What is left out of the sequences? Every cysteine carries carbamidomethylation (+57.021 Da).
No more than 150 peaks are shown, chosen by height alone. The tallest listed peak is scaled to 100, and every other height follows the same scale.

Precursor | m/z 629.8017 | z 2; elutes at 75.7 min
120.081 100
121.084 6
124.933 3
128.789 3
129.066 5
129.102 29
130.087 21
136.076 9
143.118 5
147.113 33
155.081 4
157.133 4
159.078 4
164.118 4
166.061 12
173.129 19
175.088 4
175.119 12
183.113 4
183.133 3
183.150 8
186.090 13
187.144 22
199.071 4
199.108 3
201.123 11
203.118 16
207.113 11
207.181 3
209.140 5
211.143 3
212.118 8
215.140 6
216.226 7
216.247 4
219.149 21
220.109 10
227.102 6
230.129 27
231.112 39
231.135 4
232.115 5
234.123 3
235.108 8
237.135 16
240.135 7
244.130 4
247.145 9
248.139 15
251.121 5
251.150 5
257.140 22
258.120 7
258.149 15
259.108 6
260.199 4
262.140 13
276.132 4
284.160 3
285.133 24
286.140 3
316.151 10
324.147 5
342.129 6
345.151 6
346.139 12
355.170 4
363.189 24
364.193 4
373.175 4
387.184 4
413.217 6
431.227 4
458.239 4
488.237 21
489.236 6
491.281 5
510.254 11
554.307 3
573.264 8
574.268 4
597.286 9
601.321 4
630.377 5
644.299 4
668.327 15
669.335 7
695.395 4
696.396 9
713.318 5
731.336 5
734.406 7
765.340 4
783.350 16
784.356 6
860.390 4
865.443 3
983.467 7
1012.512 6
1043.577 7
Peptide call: QFSLDASFSEK
Match probability: 99%
Elemental formula: C56H83N13O20; Error: +0.9 ppm; Matched intensity: 41%; From protein: Tail-specific protease (C-terminal-processing peptidase) (prc, B4ETI8); Neutral mass: 1257.589 Da
Fragment ions:
120.081: Imm-F
147.113: y1
129.102: y1-H2O
363.189: y3
130.087: y1-NH3
783.350: y7
248.139: a2
258.149: y2-H2O
668.327: y6
346.139: b3-NH3
510.254: y4
316.151: SLD internal
597.286: y5
573.264: b5-H2O
669.335: y6 iso1
983.467: y9
258.120: b2-H2O
345.151: b3-H2O
784.356: y7 iso1
121.084: Imm-F iso1
259.108: b2-NH3
731.336: b7-H2O
276.132: b2
765.340: y7-H2O
458.239: b4-H2O
644.299: b6-H2O
574.268: b5-H2O iso1
387.184: SLDA internal
364.193: y3 iso1
Another precursor seems to contribute: FVFMATASGTVK, 2+, precursor 629.83. Ions: b2 247.145, y5 491.281, y8 734.406, y9 865.443, y10 1012.512

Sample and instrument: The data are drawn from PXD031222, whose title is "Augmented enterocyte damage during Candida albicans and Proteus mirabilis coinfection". Species in the dataset: Candida albicans and Proteus mirabilis HI4320. Experimental condition: strain: HI4320; medium: KBM cell culture medium; treatment: none (unconditioned medium); time: 5 h. The proteins had been digested by trypsin. Source instrument: Q Exactive HF.